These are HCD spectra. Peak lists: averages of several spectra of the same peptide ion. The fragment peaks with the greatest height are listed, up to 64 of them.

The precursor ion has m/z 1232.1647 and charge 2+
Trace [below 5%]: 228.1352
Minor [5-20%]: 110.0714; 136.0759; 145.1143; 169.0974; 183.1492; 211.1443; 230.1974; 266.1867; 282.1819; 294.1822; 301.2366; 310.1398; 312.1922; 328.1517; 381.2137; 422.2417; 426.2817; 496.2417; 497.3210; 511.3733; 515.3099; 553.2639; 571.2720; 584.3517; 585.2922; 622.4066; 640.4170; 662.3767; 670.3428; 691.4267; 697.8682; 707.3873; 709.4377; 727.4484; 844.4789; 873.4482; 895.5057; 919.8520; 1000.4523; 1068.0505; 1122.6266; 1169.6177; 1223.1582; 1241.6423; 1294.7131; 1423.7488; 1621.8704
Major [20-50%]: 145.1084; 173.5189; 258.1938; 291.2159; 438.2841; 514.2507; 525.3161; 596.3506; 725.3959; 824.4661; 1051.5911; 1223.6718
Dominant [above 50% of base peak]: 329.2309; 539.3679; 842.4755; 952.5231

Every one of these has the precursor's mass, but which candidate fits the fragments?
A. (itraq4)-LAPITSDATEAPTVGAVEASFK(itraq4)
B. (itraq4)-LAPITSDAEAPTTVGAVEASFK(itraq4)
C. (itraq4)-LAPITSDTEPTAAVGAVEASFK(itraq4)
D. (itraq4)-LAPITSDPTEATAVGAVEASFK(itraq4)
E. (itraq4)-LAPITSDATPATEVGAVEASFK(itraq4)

It's D: (itraq4)-LAPITSDPTEATAVGAVEASFK(itraq4). How many b and y ions match? 18 for A, 18 for B, 21 for C, 23 for D and 18 for E.

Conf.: 99%
Annotated peaks:
y1 291.2159
y2 438.2841
y3 525.3161
y4 596.3506
y5 725.3959
y6 824.4661
y7 895.5057
y8 952.5231
y9 1051.5911
y10 1122.6266
y11 1223.6718
y12 1294.7131
y13 1423.7488
y15 1621.8704
y20(2+) 1068.0505
b1 258.1938
b2 329.2309
b3 426.2817
b4 539.3679
b5 640.4170
b6 727.4484
b7 842.4755
b10 1169.6177
y5-H2O 707.3873
b5-H2O 622.4066
b6-H2O 709.4377
a1 230.1974
a2 301.2366
a4 511.3733
precursor-H2O(2+) 1223.1582
internal AP 169.0974
internal PI-CO 183.1492
internal PI 211.1443
internal AVG 228.1352
internal API 282.1819
internal PIT-H2O 294.1822
internal PTE-H2O 310.1398
internal PIT 312.1922
internal PTE 328.1517
internal PITSD 514.2507
internal PTEATA 571.2720
intact tag 145.1084